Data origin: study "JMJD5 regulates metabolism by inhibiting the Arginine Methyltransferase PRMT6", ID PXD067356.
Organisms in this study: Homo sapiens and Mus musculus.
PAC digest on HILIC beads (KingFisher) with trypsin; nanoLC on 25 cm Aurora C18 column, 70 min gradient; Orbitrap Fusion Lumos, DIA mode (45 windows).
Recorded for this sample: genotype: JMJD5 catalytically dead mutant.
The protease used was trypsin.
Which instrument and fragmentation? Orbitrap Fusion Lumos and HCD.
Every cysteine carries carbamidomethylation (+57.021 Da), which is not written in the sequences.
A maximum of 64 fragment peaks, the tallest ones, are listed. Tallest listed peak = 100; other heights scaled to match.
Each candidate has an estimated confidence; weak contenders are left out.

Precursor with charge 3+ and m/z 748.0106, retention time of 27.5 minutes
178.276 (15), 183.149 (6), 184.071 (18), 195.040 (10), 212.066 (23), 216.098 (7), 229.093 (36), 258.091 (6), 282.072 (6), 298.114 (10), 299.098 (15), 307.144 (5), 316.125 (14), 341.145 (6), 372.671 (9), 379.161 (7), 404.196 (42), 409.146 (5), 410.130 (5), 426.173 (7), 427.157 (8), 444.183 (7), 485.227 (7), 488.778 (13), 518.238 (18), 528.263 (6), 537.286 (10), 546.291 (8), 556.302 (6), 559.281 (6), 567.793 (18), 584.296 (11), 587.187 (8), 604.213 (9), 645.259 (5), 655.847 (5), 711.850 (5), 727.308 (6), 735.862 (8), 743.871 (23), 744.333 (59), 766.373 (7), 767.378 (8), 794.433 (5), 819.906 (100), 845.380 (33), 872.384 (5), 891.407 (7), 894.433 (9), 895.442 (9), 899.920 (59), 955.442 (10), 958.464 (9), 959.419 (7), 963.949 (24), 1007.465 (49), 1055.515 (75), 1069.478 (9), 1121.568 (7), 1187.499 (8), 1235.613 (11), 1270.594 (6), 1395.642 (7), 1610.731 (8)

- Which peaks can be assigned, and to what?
  307.144 is y2 | 404.196 is y3 | 518.238 is y4 | 744.333 is y6 | 372.671 is y6++ | 845.380 is y7 | 958.464 is y8 | 1055.515 is y9 | 528.263 is y9++ | 655.847 is y11++ | 735.862 is y12++ | 819.906 is y14++ | 899.920 is y15++ | 963.949 is y16++ | 1007.465 is y17++ | 229.093 is b2 | 316.125 is b3 | 444.183 is b4 | 604.213 is b5 | 1187.499 is b10 | 727.308 is y6-NH3 | 891.407 is y15-NH3++ | 955.442 is y16-NH3++ | 212.066 is b2-NH3 | 298.114 is b3-H2O | 299.098 is b3-NH3 | 426.173 is b4-H2O | 427.157 is b4-NH3 | 587.187 is b5-NH3 | 216.098 is SQ internal | 258.091 is CP internal | 341.145 is PEN internal | 485.227 is PACR internal | 584.296 is PACRV internal

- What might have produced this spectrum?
  NNSQCPACRVPITPENPCK [0.99]

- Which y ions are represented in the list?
  y2, y3, y4, y6, y7, y8, y9, y11, y12, y14, y15, y16 and y17.

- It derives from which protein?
  ORC ubiquitin ligase 1 (OBI1, Q5W0B1, Homo sapiens), residues 48 to 66; number of other genes with the same peptide: 1.